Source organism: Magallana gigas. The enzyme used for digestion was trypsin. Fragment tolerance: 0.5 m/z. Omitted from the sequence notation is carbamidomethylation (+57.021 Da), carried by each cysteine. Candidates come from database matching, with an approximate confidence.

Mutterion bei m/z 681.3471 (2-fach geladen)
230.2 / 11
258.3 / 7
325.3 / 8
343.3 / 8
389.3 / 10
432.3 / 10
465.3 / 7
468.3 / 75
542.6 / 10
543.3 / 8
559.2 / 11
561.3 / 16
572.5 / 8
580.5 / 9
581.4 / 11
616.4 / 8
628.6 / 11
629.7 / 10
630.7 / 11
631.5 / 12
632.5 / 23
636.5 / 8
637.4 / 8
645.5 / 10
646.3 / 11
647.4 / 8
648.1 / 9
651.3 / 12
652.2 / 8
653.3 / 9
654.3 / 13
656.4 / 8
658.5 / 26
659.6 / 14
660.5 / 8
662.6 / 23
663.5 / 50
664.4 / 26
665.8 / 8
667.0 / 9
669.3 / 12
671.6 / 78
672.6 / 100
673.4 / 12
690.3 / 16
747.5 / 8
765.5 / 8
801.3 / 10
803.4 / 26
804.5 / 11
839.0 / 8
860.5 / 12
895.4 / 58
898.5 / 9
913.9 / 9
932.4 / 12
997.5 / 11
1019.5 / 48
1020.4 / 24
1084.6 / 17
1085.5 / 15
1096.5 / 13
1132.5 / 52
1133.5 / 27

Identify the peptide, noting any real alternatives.
TKLSELEEQER, very strong, 99%

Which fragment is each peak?
230.2 b2; 325.3 b3-H2O; 343.3 b3; 432.3 y3; 543.3 y4-H2O; 559.2 b5; 561.3 y4; 672.6 precursor-H2O 2+; 690.3 y5; 801.3 b7; 803.4 y6; 804.5 y6 M+1; 932.4 y7; 1019.5 y8; 1020.4 y8 M+1; 1132.5 y9; 1133.5 y9 M+1

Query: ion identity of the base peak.
It is precursor-H2O 2+ at m/z 672.6: the whole peptide after loss of water.